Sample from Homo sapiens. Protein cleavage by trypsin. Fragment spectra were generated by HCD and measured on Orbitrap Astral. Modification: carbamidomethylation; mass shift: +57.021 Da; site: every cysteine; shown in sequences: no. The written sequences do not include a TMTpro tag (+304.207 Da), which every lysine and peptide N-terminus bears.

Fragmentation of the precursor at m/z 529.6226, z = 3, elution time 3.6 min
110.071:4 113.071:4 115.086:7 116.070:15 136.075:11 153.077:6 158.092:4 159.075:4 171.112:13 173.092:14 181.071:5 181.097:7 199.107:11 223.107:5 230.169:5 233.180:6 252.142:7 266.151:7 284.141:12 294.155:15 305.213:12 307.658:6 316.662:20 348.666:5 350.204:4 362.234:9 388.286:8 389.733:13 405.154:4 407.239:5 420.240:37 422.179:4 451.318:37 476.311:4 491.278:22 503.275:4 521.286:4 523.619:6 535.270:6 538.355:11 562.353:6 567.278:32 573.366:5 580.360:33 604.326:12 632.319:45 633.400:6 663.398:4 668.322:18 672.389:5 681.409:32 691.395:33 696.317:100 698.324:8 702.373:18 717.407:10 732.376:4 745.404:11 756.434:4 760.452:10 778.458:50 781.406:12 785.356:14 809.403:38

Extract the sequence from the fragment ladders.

The neutral mass calculated from the precursor m/z 529.6226 and charge 3+ is 1585.846 Da.

y ladder from the C-terminus, baseline water + proton = 19.018:
y1 451.318: +432.300 = K(+304.21)
y2 580.360: +129.042 = E
y3 681.409: +101.049 = T
y4 778.458: +97.049 = P
Interval from the last y ion to the full peptide (MH+): 808.40 = an unassigned stretch

b ladder, starting at 1.007 for a proton, read from the N-terminus:
b1 420.240: +419.233 = D with the terminal +304.21
b2 567.278: +147.038 = M(+15.99)
b3 696.317: +129.039 = E
b4 809.403: +113.086 = L/I

Peptide match DM(ox)ELPTEK; calc. mass 1585.852 Da. These steps cannot tell L from I.

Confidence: near certain, 99%
Peak identities: 696.32 = b(3), 778.46 = y(4), 632.32 = b(3)-CH4SO, 809.40 = b(4), 420.24 = b(1), 451.32 = y(1), 580.36 = y(2), 567.28 = b(2), 681.41 = y(3), 668.32 = a(3), 389.73 = y(4)²⁺, 171.11 = internal PT-CO, 305.21 = intact tag, 781.41 = a(4), 745.40 = b(4)-CH4SO, 199.11 = internal PT, 760.45 = y(4)-H2O, 181.10 = internal PT-H2O, 562.35 = y(2)-H2O, 523.62 = prec-H2O³⁺, 503.28 = b(2)-CH4SO, 663.40 = y(3)-H2O